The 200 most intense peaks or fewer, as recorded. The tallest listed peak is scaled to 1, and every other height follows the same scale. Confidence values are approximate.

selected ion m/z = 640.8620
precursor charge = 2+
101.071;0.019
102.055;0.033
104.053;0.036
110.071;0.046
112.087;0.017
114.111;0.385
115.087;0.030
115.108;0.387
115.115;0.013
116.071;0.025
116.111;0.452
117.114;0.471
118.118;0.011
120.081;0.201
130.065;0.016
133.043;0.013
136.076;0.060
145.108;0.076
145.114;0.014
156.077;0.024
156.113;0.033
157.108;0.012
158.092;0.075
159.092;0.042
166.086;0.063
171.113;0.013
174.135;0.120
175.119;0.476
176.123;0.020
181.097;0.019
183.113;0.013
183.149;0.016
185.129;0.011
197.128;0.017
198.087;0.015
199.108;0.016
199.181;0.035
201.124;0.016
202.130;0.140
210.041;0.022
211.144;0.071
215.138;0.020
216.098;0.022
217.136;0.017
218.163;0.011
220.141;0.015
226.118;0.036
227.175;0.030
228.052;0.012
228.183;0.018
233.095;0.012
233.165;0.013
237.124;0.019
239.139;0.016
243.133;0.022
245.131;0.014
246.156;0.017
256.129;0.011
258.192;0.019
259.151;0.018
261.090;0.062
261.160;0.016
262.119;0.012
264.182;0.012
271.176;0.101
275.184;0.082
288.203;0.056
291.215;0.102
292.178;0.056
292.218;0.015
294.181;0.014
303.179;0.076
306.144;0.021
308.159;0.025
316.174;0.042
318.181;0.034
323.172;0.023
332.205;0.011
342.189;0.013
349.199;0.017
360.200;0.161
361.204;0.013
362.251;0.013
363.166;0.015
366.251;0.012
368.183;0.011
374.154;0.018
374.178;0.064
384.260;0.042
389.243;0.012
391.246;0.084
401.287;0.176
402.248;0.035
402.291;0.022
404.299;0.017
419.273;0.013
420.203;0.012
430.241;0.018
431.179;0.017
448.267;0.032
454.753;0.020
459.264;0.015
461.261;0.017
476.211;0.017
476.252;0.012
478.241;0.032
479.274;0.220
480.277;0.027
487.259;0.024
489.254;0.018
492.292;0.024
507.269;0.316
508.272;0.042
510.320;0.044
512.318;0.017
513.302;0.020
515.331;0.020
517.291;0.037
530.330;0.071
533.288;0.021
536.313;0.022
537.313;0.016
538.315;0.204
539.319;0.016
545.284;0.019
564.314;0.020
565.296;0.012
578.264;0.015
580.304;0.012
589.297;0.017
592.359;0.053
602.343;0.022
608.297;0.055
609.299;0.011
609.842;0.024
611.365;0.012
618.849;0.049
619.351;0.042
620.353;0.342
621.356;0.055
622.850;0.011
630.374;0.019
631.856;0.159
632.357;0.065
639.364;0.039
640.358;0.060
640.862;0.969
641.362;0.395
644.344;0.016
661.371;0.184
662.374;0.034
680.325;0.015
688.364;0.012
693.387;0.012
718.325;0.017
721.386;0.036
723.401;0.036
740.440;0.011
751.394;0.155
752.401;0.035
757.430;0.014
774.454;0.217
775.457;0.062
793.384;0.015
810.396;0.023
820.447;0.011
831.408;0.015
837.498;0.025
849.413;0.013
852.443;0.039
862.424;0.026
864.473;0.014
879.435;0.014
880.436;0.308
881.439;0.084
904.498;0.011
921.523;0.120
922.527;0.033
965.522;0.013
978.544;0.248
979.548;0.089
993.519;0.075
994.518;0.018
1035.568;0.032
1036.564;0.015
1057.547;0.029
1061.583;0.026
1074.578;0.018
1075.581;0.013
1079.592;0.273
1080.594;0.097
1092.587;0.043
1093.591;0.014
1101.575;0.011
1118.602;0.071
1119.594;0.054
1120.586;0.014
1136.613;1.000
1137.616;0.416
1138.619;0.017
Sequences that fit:
  [iTRAQ4plex]-GTGFLMELLR (very strong, 99%)
Precursor mass error: +1.1 ppm | Explained intensity: 67% | Cleavages seen: 9 of 9 | Source protein: long-chain-fatty-acid--CoA ligase (Acsbg3, Q08EE8) | Species: Mus musculus | Measured neutral mass: 1279.709 Da | Cleavage: one end was not made by the enzyme | Residues whose order the peaks leave open: none
Ions assigned:
175.119: y1
288.203: y2
401.287: y3
530.330: y4
661.371: y5
774.454: y6
921.523: y7
461.261: y7++
978.544: y8
1079.592: y9
202.130: b1
303.179: b2
360.200: b3
507.269: b4
620.353: b5
751.394: b6
880.436: b7
993.519: b8
157.108: y1-H2O
158.092: y1-NH3
271.176: y2-NH3
384.260: y3-NH3
512.318: y4-H2O
513.302: y4-NH3
644.344: y5-NH3
757.430: y6-NH3
904.498: y7-NH3
1061.583: y9-H2O
342.189: b3-H2O
489.254: b4-H2O
602.343: b5-H2O
862.424: b7-H2O
174.135: a1
275.184: a2
332.205: a3
479.274: a4
592.359: a5
723.401: a6
852.443: a7
965.522: a8
631.856: p-H2O++
640.862: p++
199.181: internal-LL-CO
215.138: internal-EL-CO
217.136: internal-LM-CO
227.175: internal-LL
233.095: internal-ME-CO
233.165: internal-FL-CO
243.133: internal-EL
245.131: internal-LM
261.090: internal-ME
261.160: internal-FL
306.144: internal-TGF
318.181: internal-GFL
487.259: internal-LMEL
102.055: E immonium
104.053: M immonium
112.087: R-NH3 immonium
120.081: F immonium
145.108: cleaved tag
114.111: tag reporter
115.108: tag reporter
115.115: tag reporter
116.111: tag reporter
117.114: tag reporter
118.118: tag reporter isotope
176.123: y1 isotope
361.204: b3 isotope
402.291: y3 isotope
480.277: a4 isotope
508.272: b4 isotope
621.356: b5 isotope
632.357: p-H2O++ isotope
641.362: p++ isotope
662.374: y5 isotope
752.401: b6 isotope
775.457: y6 isotope
881.439: b7 isotope
922.527: y7 isotope
979.548: y8 isotope
994.518: b8 isotope
1080.594: y9 isotope

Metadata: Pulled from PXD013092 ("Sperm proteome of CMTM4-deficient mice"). Sample species: Mus musculus. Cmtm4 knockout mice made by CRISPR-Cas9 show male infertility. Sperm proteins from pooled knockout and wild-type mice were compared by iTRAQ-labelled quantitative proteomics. Peptides were generated by digestion with trypsin. Measured on Q Exactive.